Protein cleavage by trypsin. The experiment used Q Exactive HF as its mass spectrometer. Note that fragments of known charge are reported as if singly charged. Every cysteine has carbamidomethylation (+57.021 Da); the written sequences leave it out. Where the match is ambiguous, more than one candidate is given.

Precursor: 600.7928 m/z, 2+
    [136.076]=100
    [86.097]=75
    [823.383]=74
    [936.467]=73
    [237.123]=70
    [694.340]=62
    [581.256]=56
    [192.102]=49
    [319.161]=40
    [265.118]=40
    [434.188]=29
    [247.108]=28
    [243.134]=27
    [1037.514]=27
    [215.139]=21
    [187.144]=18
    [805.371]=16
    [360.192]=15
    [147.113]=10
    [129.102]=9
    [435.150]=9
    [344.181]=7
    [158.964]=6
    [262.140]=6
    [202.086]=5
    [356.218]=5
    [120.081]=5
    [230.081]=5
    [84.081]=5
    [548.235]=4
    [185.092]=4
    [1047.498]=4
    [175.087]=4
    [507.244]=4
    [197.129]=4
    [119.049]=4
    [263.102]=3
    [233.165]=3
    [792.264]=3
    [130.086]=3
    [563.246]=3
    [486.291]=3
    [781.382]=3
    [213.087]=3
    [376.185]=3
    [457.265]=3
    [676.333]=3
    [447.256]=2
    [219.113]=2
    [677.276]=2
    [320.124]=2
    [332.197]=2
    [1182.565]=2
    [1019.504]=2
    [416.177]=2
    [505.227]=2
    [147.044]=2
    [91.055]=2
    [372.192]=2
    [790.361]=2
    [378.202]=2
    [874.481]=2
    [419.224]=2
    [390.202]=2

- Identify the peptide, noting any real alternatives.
  YTIEIFDGDK
Reliability: 0.99
Could also be: none found

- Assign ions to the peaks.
  147.113 = y_1 | 262.140 = y_2 | 319.161 = y_3 | 434.188 = y_4 | 581.256 = y_5 | 694.340 = y_6 | 823.383 = y_7 | 936.467 = y_8 | 1037.514 = y_9 | 265.118 = b_2 | 378.202 = b_3 | 507.244 = b_4 | 129.102 = y_1-H2O | 130.086 = y_1-NH3 | 416.177 = y_4-H2O | 563.246 = y_5-H2O | 676.333 = y_6-H2O | 805.371 = y_7-H2O | 1019.504 = y_9-H2O | 247.108 = b_2-H2O | 360.192 = b_3-H2O | 237.123 = a_2 | 187.144 = internal TI-CO | 197.129 = internal TI-H2O | 215.139 = internal TI | 243.134 = internal IE | 263.102 = internal FD | 320.124 = internal FDG | 344.181 = internal TIE | 356.218 = internal IEI | 372.192 = internal EIF-H2O | 376.185 = internal IFD | 390.202 = internal EIF | 435.150 = internal FDGD | 457.265 = internal TIEI | 505.227 = internal EIFD | 84.081 = imm. K-NH3 | 86.097 = imm. L/I | 120.081 = imm. F | 136.076 = imm. Y

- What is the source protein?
  Uncharacterized protein (NCAV_1181, A0A2K5ARR9), residues 286 to 295.